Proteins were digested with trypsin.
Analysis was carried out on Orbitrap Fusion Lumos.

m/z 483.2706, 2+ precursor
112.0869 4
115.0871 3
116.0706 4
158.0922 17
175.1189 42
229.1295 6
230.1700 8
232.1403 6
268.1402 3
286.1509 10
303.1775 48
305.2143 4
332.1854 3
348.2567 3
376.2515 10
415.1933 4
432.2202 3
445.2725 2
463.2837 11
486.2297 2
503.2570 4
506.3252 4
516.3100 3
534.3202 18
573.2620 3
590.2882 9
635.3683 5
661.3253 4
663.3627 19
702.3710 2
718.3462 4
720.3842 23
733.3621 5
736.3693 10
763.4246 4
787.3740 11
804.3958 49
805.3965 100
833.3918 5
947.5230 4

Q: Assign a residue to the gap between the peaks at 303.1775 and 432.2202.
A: The peaks are 129.0427 apart, matching glutamate (E) with residue mass 129.0426.

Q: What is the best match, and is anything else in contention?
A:
  (tmtpro)-ASAEGAR (99%)

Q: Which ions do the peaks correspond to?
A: 112.0869 [Imm-R-NH3], 158.0922 [y1-NH3], 175.1189 [y1], 229.1295 [y2-NH3], 286.1509 [y3-NH3], 303.1775 [y3], 305.2143 [tag ion], 348.2567 [a1], 376.2515 [b1], 415.1933 [y4-NH3], 432.2202 [y4], 445.2725 [b2-H2O], 463.2837 [b2], 486.2297 [y5-NH3], 503.2570 [y5], 506.3252 [a3], 516.3100 [b3-H2O], 534.3202 [b3], 573.2620 [y6-NH3], 590.2882 [y6], 635.3683 [a4], 663.3627 [b4], 702.3710 [b5-H2O], 720.3842 [b5]

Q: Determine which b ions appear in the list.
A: b1, b2, b3, b4 and b5.

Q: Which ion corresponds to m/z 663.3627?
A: The peak at m/z 663.3627 is assigned to b4, which represents the first 4 residues (ASAE), charge 1+.

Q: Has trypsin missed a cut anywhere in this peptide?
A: It has none.